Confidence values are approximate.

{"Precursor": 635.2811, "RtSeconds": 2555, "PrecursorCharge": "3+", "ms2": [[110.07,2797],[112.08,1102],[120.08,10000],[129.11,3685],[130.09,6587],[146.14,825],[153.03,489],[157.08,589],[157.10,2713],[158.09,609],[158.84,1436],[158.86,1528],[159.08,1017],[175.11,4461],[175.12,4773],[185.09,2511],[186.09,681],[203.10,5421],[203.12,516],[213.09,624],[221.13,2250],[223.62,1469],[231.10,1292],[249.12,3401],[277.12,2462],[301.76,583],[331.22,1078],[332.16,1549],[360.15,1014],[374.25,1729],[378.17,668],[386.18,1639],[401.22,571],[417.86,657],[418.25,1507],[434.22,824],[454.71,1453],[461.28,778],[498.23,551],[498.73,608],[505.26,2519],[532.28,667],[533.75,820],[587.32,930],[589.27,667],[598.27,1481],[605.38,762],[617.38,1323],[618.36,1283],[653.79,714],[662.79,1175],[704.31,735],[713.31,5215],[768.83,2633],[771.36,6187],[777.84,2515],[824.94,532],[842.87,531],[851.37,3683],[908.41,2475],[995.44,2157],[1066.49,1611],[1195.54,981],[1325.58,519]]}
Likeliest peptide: TTFETEEASHHEAC[Carbamidomethyl]VR
Confidence in the match: confident
Error: +2.5 ppm
Explained intensity: 71%
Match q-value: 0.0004
Precursor neutral mass: 1902.821 Da
Annotation: H immonium (110.07); F immonium (120.08); y1-NH3 (158.09); internal AS (159.08); a2 (175.11); y1 (175.12); b2-H2O (185.09); b2 (203.10); internal ET-H2O (213.09); internal TF-CO (221.13); internal ET (231.10); internal TF (249.12); internal FE (277.12); b3-H2O (332.16); internal TFE (378.17); y6(2+) (386.18); y3 (434.22); y7(2+) (454.71); y8(2+) (498.23); y8(2+) isotope (498.73); y4 (505.26); y9(2+) (533.75); y10-H2O(2+) (589.27); y10(2+) (598.27); y11-H2O(2+) (653.79); y11(2+) (662.79); y12-H2O(2+) (704.31); y12(2+) (713.31); y13-H2O(2+) (768.83); y6 (771.36); y13(2+) (777.84); y14-NH3(2+) (842.87); y14(2+) (851.37); y7 (908.41); y8 (995.44); y9 (1066.49); y10 (1195.54)

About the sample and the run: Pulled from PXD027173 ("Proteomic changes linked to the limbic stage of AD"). Organism(s): Homo sapiens. Recorded for this sample: material: brain tissue, entorhinal cortex; clinical group: Alzheimer's disease (Braak stage III-IV); extract: NAS-d3 chemical acetylation, unenriched peptides (global proteome and acetylome). Digestion enzyme: trypsin. Setup: Q Exactive HF, HCD.